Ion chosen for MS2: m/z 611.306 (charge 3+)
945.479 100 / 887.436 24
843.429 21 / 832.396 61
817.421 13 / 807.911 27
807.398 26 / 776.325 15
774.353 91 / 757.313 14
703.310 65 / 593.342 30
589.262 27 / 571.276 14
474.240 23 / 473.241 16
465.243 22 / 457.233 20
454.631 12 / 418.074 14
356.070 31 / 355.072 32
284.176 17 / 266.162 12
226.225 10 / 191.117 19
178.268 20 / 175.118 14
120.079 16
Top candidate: FANDRVEIIANDQGNR
Conf.: 99%
Theoretical neutral mass: 1830.8973 Da; Matched intensity: 62%; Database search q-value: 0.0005; Cleavage: one end was not made by the enzyme
Peak assignments:
- immonium F, 120.079
- y1, 175.118
- a2, 191.117
- b8^2, 473.241
- y4, 474.240
- y5, 589.262
- y6, 703.310
- y7-NH3, 757.313
- y7, 774.353
- y14^2, 807.398
- b7, 832.396
- y8, 887.436
- b8, 945.479

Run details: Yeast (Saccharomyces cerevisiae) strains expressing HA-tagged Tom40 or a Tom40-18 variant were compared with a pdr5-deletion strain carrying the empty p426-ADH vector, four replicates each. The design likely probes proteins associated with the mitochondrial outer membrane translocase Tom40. Sample details: organism: Saccharomyces cerevisiae. The protease here was trypsin. Dissociation method: HCD.